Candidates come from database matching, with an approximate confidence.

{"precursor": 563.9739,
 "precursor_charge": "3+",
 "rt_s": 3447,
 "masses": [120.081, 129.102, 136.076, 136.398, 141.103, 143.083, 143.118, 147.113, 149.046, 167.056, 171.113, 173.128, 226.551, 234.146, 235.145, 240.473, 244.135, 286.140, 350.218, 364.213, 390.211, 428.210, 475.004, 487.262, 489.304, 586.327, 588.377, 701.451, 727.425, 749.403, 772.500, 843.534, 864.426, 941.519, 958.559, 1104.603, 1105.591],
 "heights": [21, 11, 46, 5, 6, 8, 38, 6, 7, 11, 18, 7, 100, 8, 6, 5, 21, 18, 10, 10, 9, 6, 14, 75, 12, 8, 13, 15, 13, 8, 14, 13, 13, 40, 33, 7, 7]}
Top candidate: LGRFPGVVDYVPAGSR
Assignment confidence: good
Precursor mass error: +0.0 ppm
Bond coverage: 7 of 15
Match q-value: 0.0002
Residues the ladder does not order: L1-G2, R3-V7, A13-R16
Peak identities: 120.08 = imm. F, 136.08 = imm. Y, 143.12 = a2, 171.11 = b2, 244.14 = y5++, 364.21 = b7++, 390.21 = y4, 487.26 = y5, 586.33 = y6, 727.43 = b7, 749.40 = y7, 864.43 = y8, 941.52 = b9, 1104.60 = b10
Looks chimeric with: AVDAAIVAAVTK, 2+, precursor 564.83. Ions: 147.11 = y1, 286.14 = b3, 489.30 = y5, 588.38 = y6, 701.45 = y7, 843.53 = y9, 958.56 = y10

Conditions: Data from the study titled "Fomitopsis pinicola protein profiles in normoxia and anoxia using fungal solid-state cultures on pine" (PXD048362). The sample was prepared from Fomitopsis pinicola. Digested with trypsin. Instrument for these spectra: Orbitrap Exploris 480.